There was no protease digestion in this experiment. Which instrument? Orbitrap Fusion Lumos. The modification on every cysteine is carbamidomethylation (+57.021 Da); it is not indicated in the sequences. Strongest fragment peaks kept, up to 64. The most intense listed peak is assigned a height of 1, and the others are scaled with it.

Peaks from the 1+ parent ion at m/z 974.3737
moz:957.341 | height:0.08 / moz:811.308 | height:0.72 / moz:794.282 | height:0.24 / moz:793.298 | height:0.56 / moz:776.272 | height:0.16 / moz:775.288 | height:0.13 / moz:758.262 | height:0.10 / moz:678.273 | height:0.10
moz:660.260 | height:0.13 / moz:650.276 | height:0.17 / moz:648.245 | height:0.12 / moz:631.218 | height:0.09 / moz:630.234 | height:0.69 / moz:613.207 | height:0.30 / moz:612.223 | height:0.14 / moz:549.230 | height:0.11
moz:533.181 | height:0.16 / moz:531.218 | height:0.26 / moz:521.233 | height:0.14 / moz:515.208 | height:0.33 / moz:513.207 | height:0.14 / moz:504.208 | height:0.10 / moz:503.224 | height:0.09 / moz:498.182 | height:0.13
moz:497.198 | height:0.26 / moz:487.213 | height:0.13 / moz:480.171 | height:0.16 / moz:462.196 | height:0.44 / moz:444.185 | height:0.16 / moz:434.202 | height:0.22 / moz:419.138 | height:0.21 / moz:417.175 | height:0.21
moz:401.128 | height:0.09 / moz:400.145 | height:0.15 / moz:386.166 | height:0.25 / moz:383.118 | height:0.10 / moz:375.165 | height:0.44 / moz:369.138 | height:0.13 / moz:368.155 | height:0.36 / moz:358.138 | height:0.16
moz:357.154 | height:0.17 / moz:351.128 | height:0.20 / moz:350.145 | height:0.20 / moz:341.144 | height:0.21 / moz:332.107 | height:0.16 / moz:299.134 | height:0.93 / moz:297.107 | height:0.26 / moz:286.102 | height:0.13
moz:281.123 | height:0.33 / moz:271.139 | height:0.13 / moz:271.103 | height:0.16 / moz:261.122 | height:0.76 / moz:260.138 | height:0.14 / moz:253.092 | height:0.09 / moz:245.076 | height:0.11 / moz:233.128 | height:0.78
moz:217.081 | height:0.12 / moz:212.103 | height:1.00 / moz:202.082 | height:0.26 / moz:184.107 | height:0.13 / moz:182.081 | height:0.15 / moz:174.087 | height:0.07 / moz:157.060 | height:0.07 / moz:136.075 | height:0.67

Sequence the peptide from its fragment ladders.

Precursor at m/z 974.3737 and 1+, hence neutral mass 973.366 Da.

y ions, from the C-terminus, starting at water plus a proton (19.018):
y1 182.081: +163.063 = Y
y2 297.107: +115.026 = D
y? 811.308: +514.201 = a gap, not read here
Beyond the last y ion, up to the whole peptide (MH+): 163.07 = Y

The b series is read from the N-terminus and starts from a proton (1.007):
b2 261.122: +260.115 = a gap that could be L/I + M(+15.99), or P + Y
b3 375.165: +114.043 = N
b4 462.196: +87.031 = S
b5 549.230: +87.034 = S
b6 678.273: +129.043 = E
b7 793.298: +115.025 = D
End of the b ladder to MH+ - H2O: 163.07 = Y

Joining the ladders at b 261.122 and y 811.308: 97.05 = P

The spectrum is assigned to YPNSSEDY, calculated mass 973.367 Da.

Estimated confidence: 99%
Ion assignments: 136.08 (Imm-Y), 182.08 (y1), 233.13 (a2), 261.12 (b2), 281.12 (PNS-H2O internal), 297.11 (y2), 299.13 (PNS internal), 332.11 (SED internal), 375.17 (b3), 386.17 (PNSS internal), 419.14 (SSED internal), 434.20 (a4), 444.19 (b4-H2O), 462.20 (b4), 515.21 (PNSSE internal), 521.23 (a5), 531.22 (b5-H2O), 549.23 (b5), 630.23 (PNSSED internal), 650.28 (a6), 660.26 (b6-H2O), 678.27 (b6), 775.29 (b7-H2O), 776.27 (b7-NH3), 793.30 (b7), 794.28 (y7-NH3), 811.31 (y7), 957.34 (p-NH3)